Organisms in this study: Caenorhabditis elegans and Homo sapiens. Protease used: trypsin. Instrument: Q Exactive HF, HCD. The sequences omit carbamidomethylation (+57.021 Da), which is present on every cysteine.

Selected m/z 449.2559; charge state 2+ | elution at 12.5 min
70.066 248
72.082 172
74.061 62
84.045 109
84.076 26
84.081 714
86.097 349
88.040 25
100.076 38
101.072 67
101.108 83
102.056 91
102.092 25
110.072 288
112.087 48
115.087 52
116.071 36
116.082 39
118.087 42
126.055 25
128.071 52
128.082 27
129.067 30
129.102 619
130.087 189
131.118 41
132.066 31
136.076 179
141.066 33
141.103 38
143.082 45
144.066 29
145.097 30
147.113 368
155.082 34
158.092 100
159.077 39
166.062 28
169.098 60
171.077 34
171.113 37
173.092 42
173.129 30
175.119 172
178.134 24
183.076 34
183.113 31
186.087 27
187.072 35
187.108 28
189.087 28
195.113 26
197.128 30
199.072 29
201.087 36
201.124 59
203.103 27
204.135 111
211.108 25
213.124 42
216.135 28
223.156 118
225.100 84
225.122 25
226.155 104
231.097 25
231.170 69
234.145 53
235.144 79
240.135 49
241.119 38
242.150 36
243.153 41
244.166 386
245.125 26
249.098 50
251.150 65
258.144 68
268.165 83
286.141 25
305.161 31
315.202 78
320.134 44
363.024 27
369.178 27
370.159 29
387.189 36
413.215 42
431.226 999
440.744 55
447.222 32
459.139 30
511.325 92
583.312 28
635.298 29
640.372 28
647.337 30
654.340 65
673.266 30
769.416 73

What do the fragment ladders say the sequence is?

The precursor at m/z 449.2559, charge 2+, has a neutral mass of 896.497 Da.

y ladder (C-terminus first), start = water + proton (19.018):
y1 147.113: +128.095 = K
y2 244.166: +97.053 = P
y3 315.202: +71.036 = A
y5 511.325: +196.123 = a mass that would fit P + V
y6 640.372: +129.047 = E
y7 769.416: +129.044 = E
From the final y ion to the whole peptide (MH+): 128.09 = K

In the b series, reading runs from the N-terminus and begins at a proton (1.007):
b2 258.144: +257.137 = a mass that would fit E + K, or R + T
b3 387.189: +129.045 = E
b5 583.312: +196.123 = a mass that would fit P + V
b6 654.340: +71.028 = A
The gap from the last b ion to the whole peptide (MH+, less water) is 225.15, which corresponds to a mass that would fit K + P

That gives KEE[196.123 Da]APK; these steps do not settle the rest.

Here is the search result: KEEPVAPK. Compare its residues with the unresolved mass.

PV accounts for the 196.123 gap (calc. 196.121).
The peptide's calculated mass is 896.497 Da.

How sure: secure
Matched peaks: 147.113 y(1), 244.166 y(2), 315.202 y(3), 511.325 y(5), 640.372 y(6), 769.416 y(7), 258.144 b(2), 387.189 b(3), 583.312 b(5), 654.340 b(6), 129.102 y(1)-H2O, 130.087 y(1)-NH3, 226.155 y(2)-H2O, 240.135 b(2)-H2O, 241.119 b(2)-NH3, 369.178 b(3)-H2O, 370.159 b(3)-NH3, 101.108 a(1), 440.744 precursor-NH3^2, 268.165 internal-PVA, 70.066 imm P, 72.082 imm V, 84.045 imm E-H2O, 84.081 imm K-NH3, 102.056 imm E